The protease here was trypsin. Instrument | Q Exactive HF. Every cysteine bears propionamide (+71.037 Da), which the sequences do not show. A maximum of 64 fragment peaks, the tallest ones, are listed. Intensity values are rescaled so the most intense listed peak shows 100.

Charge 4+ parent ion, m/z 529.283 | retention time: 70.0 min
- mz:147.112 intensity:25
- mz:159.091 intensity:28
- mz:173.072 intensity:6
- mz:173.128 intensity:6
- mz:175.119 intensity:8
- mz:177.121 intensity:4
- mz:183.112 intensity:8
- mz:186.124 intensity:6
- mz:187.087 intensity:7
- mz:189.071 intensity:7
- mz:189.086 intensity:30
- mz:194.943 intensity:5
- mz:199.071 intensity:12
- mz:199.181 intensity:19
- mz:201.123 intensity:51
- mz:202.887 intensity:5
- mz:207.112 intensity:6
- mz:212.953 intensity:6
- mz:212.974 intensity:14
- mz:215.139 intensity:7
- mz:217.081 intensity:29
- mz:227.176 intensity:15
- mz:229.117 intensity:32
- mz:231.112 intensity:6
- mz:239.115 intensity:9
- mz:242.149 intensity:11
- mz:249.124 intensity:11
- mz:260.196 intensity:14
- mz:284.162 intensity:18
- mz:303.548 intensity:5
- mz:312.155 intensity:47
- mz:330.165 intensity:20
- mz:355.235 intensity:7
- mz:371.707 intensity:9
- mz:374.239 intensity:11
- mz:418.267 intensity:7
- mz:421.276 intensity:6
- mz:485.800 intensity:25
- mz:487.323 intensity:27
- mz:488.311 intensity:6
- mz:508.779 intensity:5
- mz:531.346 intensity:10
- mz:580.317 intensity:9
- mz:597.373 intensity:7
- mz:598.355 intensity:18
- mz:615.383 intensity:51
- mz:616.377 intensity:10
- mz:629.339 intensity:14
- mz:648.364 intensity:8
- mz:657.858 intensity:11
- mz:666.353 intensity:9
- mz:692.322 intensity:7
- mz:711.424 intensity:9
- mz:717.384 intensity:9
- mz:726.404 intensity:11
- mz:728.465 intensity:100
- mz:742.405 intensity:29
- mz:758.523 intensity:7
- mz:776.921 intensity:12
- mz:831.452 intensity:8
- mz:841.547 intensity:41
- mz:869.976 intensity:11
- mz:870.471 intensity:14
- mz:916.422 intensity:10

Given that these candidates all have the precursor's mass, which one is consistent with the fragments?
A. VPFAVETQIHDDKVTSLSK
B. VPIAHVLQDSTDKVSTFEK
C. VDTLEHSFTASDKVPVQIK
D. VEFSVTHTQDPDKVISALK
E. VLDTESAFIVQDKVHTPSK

Final answer: D, VEFSVTHTQDPDKVISALK. Matches (b and y ions) = 1 for A, 1 for B, 3 for C, 13 for D and 1 for E.

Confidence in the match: 99%
Fragment ions:
201.123 → a2
229.117 → b2
485.800 → y9(2+)
147.112 → y1
260.196 → y2
870.471 → y16(2+) iso1
629.339 → y17(3+)
776.921 → y14(2+)
869.976 → y16(2+)
726.404 → y13(2+)
657.858 → y12(2+)
531.346 → y5
580.317 → y16(3+)
717.384 → y13-H2O(2+)
758.523 → y7
418.267 → y4